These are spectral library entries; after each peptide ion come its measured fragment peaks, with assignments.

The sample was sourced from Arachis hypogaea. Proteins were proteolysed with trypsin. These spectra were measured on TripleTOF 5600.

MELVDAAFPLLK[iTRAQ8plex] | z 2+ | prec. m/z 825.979
548.369 [999]
451.320 [760] y_1
261.092 [693] b_2
259.094 [542]
774.544 [488] y_4
774.521 [421]
201.182 [300]
219.194 [290]
243.100 [251]
468.212 [232]
272.175 [228]
374.172 [224] b_3
397.171 [219]
255.085 [210]
314.143 [174]
233.094 [169] a_2
136.075 [165]
921.603 [164] y_5
774.568 [163]
258.109 [143] int. DAA
286.140 [138] int. VDA
921.639 [134]
549.392 [126]
211.144 [120]
143.104 [116]
305.220 [116]
992.641 [113] y_6
549.352 [103]
203.191 [102]
374.191 [102]
564.392 [102] y_2
163.112 [98]
856.386 [94]
183.150 [93]
233.134 [93]
284.131 [90]
1178.700 [90] y_8
415.181 [86]
233.105 [84]
447.163 [84]
838.405 [81]
856.421 [80]
400.190 [80]
631.305 [76]
305.205 [76]
443.221 [75]
371.190 [71]
648.444 [71]
388.279 [67]
418.303 [67]
486.214 [67]
647.433 [67]
560.242 [67]
556.354 [67]
615.261 [67]
564.423 [66]
677.477 [66] y_3
324.233 [66]
500.256 [66]
487.228 [64]
346.218 [63]
1077.687 [62]
372.175 [62]
547.359 [62]
Match confidence: 99%

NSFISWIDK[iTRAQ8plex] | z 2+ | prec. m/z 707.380
198.075 [999]
548.369 [915]
311.161 [814]
349.152 [688] b_3
952.540 [545] y_5
451.310 [540]
566.339 [536] y_2
424.240 [451]
201.181 [436]
451.323 [411] y_1
219.193 [389]
331.142 [363] b_3-H2O
136.077 [347]
952.514 [341]
424.258 [327] y_4-H2O^2
679.425 [307] y_3
548.347 [288]
495.287 [274]
202.084 [260] b_2
145.104 [218]
952.574 [210]
989.574 [187]
495.269 [169]
305.220 [162]
865.502 [161] y_4
338.182 [161]
918.540 [153]
159.091 [153] imm. W
110.073 [152]
548.394 [148]
203.187 [145]
1065.630 [144] y_6
319.199 [141]
564.401 [137]
255.086 [136]
865.484 [129]
304.159 [128]
221.193 [123]
159.102 [121]
305.207 [120]
272.176 [120]
659.361 [120]
804.435 [118]
147.107 [117]
233.166 [112]
551.277 [112]
141.094 [112]
606.286 [108]
223.207 [107]
163.096 [105]
259.089 [105]
451.336 [105]
865.534 [105]
462.241 [104] b_4
989.615 [104]
143.102 [104]
1411.780 [104]
792.461 [103]
332.124 [99] b_3-NH3
533.334 [98]
323.221 [98]
762.432 [98]
662.433 [98]
143.115 [97]
Match confidence: 99%